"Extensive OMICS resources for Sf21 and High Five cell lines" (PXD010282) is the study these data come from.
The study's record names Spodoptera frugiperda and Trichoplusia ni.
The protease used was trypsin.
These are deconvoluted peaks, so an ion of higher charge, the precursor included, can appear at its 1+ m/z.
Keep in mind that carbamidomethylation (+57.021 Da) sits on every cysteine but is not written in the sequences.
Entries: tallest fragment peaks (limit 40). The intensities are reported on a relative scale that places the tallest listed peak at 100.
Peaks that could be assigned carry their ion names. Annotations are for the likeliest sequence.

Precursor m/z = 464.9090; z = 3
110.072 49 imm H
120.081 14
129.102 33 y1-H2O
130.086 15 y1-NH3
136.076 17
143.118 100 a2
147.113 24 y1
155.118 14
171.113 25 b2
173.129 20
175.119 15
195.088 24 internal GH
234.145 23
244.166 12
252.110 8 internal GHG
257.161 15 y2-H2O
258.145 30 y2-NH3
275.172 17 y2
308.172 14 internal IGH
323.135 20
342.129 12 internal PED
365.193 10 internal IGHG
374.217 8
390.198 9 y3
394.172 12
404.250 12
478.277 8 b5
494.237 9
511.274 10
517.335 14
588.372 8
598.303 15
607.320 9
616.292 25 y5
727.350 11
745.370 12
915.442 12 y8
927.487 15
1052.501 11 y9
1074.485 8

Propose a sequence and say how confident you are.
#1 AVIGHGIEPEDQK (prob. 0.99)

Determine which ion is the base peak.
The peak at m/z 143.118 is the ion a2, which here means the first 2 residues (AV), charge 1+, minus CO.

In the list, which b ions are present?
b2 and b5.

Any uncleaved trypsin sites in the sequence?
It has none.